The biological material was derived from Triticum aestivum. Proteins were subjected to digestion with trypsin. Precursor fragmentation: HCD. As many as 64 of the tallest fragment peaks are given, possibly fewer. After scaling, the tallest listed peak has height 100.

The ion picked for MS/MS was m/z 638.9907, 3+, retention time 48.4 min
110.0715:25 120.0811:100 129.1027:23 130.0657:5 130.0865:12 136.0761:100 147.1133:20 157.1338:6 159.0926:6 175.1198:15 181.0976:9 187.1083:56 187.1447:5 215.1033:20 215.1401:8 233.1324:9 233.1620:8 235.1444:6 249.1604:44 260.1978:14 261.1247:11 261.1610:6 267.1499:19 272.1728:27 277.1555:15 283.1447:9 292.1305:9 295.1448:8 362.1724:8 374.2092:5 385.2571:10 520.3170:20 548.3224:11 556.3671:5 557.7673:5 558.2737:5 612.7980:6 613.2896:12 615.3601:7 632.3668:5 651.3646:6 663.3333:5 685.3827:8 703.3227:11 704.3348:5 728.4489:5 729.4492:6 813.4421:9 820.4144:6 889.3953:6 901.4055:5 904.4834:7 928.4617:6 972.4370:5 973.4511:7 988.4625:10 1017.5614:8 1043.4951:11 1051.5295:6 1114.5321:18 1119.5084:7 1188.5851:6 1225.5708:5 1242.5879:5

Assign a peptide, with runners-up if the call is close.
* LYVVDHHDWVMPYLK (confidence 99%)

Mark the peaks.
136.0761: imm. Y, 249.1604: a2, 110.0715: imm. H, 129.1027: y1-18, 520.3170: y4, 147.1133: y1, 277.1555: b2, 260.1978: y2, 130.0865: y1-17, 651.3646: y5, 1188.5851: y9, 1051.5295: y8, 159.0926: imm. W, 663.3333: y10^2+, 374.2092: internal PYL
Probable second peptide in the scan: DVFFYQADDQHYIPR (3+), giving 175.1198: y1, 215.1033: b2, 272.1728: y2, 362.1724: b3, 385.2571: y3, 548.3224: y4, 685.3827: y5, 813.4421: y6, 928.4617: y7, 1043.4951: y8, 1114.5321: y9, 1242.5879: y10